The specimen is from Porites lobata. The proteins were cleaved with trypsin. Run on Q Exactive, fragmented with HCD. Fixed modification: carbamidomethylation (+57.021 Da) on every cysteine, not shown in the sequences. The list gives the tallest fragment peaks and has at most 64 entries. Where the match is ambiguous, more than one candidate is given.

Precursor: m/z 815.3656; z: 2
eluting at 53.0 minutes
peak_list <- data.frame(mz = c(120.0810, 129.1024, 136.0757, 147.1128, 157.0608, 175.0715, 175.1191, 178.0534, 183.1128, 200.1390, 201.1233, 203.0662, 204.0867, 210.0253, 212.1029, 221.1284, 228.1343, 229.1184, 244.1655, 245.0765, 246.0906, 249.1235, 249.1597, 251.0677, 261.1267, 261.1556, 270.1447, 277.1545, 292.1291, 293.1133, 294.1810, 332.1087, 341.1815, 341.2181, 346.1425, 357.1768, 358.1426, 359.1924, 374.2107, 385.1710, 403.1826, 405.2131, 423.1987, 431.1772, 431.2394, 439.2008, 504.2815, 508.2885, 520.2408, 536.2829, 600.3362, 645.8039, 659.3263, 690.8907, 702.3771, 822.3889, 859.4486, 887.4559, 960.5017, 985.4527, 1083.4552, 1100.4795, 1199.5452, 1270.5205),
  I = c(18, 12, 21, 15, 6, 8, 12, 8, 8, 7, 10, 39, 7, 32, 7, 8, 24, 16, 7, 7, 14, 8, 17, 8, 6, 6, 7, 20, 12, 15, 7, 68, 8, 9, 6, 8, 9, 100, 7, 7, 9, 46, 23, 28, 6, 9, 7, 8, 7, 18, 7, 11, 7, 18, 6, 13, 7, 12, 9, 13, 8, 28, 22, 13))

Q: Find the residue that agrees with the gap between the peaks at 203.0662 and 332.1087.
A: The spacing comes out at 129.0425. That corresponds to glutamate (E), residue mass 129.0426.

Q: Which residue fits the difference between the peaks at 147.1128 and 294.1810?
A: The difference is 147.0682, which corresponds to phenylalanine (F), residue mass 147.0684.

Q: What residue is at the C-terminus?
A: That is lysine (K).

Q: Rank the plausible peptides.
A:
1) SDEVVDYYNNHFK, 99%

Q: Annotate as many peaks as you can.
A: {"imm F": 120.0810, "y1-18": 129.1024, "imm Y": 136.0757, "y1": 147.1128, "a2": 175.0715, "b2": 203.0662, "y2-17": 277.1545, "y2": 294.1810, "b3": 332.1087, "y6-17^2": 403.1826, "b4": 431.1772, "y3": 431.2394, "y5": 659.3263, "y6": 822.3889, "y7": 985.4527, "y8-17": 1083.4552, "y8": 1100.4795, "y9": 1199.5452}